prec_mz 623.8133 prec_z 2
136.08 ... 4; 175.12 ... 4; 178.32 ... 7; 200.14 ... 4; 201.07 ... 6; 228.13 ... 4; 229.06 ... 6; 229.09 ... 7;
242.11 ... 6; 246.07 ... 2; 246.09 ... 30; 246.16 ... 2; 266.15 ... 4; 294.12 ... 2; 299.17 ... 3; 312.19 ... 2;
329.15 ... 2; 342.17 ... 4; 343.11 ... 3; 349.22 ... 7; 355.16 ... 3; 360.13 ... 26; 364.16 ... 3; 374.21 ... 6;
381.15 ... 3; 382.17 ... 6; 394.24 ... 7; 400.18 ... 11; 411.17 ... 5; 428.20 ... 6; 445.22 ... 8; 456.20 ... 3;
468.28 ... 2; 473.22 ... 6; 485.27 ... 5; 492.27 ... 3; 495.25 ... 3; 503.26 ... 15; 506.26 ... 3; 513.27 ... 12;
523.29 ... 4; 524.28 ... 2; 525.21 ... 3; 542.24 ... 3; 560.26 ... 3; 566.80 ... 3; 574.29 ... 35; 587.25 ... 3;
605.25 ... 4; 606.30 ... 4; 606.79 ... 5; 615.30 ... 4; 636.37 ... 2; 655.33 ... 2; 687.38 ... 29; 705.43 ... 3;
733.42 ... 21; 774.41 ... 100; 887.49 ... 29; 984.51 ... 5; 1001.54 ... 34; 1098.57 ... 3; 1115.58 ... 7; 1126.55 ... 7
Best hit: MNNLSLAEQAR
Posterior probability: 99%
PTMs: none
Molecular formula: C50H87N17O18S
Backbone bonds with an ion: 10 of 10
Precursor neutral mass: 1245.612 Da
Order not fixed by the main ion series: none
Annotation: {"y1": 175.12, "y2": 246.16, "y3": 374.21, "y4": 503.26, "y5": 574.29, "y6": 687.38, "y7": 774.41, "y8": 887.49, "y9": 1001.54, "y10": 1115.58, "b2": 246.09, "b3": 360.13, "b4": 473.22, "y9-NH3": 984.51, "y9-H2O^2": 492.27, "b2-NH3": 229.06, "b3-NH3": 343.11, "b5-H2O": 542.24, "b6-H2O": 655.33, "a4": 445.22, "parent-NH3^2": 615.30, "internal NL-CO": 200.14, "internal NL": 228.13, "internal NN": 229.09, "internal AEQ": 329.15, "internal NNL": 342.17, "internal AEQA": 400.18}

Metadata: The study's record names Yarrowia lipolytica and Rhodotorula toruloides. Proteolysis: trypsin. Method used for fragmentation: HCD.